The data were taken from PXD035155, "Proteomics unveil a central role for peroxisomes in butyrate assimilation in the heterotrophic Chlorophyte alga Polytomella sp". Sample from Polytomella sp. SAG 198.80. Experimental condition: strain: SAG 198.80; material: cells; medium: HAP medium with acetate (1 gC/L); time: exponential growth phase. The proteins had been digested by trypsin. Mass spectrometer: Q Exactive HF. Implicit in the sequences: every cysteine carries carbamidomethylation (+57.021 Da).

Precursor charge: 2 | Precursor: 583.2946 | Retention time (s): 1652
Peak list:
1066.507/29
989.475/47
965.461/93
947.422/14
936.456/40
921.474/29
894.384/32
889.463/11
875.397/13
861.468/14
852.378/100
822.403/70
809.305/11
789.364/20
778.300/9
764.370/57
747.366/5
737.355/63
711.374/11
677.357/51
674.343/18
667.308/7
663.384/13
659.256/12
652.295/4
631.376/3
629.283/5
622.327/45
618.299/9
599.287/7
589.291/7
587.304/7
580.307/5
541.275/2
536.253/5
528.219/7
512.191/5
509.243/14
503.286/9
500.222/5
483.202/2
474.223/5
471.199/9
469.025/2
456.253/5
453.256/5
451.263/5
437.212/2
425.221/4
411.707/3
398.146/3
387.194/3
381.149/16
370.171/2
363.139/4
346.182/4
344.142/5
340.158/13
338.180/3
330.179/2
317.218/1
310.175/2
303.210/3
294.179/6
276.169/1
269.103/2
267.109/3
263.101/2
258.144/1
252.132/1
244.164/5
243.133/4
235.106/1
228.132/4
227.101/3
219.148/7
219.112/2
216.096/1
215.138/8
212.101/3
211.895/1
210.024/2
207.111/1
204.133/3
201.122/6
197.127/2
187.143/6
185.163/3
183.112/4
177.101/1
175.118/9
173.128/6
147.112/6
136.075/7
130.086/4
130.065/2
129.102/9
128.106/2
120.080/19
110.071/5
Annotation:
* 852.378 = y7
* 965.461 = y8
* 737.355 = y6
* 622.327 = y5
* 1066.507 = y9
* 509.243 = y4
* 175.118 = y1
* 136.075 = Y immonium
* 173.128 = a2
* 201.122 = b2
* 344.142 = internal LDD
* 183.112 = b2-H2O
* 346.182 = y3
Top hit: VTLDDLYNGR - 99%
Formula: C50H80N14O18 | Bond coverage: 8 of 9 | Stretches of unproven order: N8-G9